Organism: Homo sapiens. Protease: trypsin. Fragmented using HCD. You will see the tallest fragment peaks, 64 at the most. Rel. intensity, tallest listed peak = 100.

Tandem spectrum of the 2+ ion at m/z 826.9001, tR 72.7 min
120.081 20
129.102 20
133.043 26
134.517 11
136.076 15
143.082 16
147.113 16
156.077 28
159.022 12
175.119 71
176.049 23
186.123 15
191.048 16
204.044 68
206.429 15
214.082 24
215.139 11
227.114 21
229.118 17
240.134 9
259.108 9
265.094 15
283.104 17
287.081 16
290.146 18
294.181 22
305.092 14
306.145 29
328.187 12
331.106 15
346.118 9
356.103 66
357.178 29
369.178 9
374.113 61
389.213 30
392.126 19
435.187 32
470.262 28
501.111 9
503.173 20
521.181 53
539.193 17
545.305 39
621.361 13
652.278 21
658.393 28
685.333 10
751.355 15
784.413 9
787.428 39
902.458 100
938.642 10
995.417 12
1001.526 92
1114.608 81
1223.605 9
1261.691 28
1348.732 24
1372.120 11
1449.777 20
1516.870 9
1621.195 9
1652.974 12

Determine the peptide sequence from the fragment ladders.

Charge 2+ and m/z 826.9001 put the neutral mass of the precursor at 1651.786 Da.

Stepping through the y ions from the C-terminus, beginning from water plus a proton (19.018):
y1 175.119: +156.101 = R
y2 290.146: +115.027 = D
y3 389.213: +99.067 = V
y? 545.305: +156.092 = tentatively R, or G + V, order unknown
y? 658.393: +113.088 = L/I
y? 787.428: +129.035 = E
y? 902.458: +115.030 = D
y? 1001.526: +99.068 = V
y? 1114.608: +113.082 = L/I
y? 1261.691: +147.083 = F
y? 1348.732: +87.041 = S
y? 1449.777: +101.045 = T
MH+ exceeds the last y ion by 203.02, corresponding to C(+57.02) with the terminal +43.01

With a proton (1.007) as the starting point, the b ladder from the N-terminus reads:
b1 204.044: +203.037 = C(+57.02) with the terminal +43.01
b2 305.092: +101.048 = T
b3 392.126: +87.034 = S
b4 539.193: +147.067 = F
b5 652.278: +113.085 = L/I
b6 751.355: +99.077 = V
b8 995.417: +244.062 = tentatively D + E, order unknown

Putting the steps together: [Carbamyl]-C[Carbamidomethyl]TSFLVDEL{156.092}VDR. This is not a full sequence. I and L are not distinguished.

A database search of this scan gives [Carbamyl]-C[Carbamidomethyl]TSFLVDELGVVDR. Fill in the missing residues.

156.092: GV, 156.090 by calculation
Calculated mass 1651.788 Da; observed 1651.786 Da.

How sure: 99%
Peak labels:
F immonium 120.081
C(cam) immonium 133.043
y_1 175.119
a_1 176.049
b_1 204.044
b_2-H2O 287.081
y_2 290.146
b_2 305.092
int. LVD 328.187
b_3-H2O 374.113
y_3 389.213
b_3 392.126
b_4-H2O 521.181
b_4 539.193
y_5 545.305
b_5 652.278
y_6 658.393
b_6 751.355
y_7 787.428
y_8 902.458
b_8 995.417
y_9 1001.526
y_10 1114.608
y_11 1261.691
y_12 1348.732
y_13 1449.777